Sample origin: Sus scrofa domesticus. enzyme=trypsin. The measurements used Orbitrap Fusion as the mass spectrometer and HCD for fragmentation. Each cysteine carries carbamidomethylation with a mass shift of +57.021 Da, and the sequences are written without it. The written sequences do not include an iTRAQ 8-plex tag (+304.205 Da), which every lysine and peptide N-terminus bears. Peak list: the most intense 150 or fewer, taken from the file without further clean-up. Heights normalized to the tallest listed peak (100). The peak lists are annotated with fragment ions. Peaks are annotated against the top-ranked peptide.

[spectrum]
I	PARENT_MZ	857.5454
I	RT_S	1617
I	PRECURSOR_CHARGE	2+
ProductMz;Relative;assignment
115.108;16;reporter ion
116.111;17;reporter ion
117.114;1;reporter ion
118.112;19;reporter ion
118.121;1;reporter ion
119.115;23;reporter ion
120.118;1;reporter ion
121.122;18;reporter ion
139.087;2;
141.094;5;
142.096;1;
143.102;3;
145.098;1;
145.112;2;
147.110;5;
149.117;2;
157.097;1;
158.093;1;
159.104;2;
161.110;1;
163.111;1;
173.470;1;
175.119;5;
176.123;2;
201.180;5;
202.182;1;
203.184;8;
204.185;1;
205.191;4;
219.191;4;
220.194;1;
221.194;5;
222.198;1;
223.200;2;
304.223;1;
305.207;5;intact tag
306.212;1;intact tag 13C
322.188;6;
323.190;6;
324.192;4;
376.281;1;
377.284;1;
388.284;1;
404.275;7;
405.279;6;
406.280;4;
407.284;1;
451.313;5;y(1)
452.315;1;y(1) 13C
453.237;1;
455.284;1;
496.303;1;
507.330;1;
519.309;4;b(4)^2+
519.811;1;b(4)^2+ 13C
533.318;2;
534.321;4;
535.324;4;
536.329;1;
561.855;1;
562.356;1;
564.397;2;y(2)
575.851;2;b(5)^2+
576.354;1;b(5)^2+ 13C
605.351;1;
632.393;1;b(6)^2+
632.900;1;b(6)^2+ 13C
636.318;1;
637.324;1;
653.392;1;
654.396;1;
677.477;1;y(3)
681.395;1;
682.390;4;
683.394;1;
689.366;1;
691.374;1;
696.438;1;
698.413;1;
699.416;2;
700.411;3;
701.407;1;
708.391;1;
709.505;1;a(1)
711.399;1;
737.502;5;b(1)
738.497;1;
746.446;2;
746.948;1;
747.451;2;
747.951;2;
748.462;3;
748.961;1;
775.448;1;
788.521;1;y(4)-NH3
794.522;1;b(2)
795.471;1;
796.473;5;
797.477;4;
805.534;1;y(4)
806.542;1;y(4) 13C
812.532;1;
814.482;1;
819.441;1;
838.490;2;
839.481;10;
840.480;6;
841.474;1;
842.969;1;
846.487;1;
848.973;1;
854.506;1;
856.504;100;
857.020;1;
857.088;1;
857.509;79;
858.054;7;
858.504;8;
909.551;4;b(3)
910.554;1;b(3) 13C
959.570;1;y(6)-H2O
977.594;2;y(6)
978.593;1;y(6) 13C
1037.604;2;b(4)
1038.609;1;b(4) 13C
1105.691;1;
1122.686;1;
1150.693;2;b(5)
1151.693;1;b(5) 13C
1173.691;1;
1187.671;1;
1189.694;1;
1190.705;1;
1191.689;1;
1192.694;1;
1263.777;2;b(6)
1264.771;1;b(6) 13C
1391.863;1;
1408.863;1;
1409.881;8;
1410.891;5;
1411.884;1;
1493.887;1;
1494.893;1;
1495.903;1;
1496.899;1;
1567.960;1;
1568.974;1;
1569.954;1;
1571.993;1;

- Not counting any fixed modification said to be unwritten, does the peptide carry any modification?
  Nope.

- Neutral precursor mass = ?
  Subtract 1.00728 from the m/z and multiply the result by 2: 1713.076 Da.

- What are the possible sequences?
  {"KGDQILK": 0.99}

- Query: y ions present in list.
  y1, y2, y3, y4 and y6.

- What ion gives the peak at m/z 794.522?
  mz=794.522; ion=b(2); description=the first 2 residues (KG), charge 1+

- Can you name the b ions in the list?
  b1, b2, b3, b4, b5 and b6.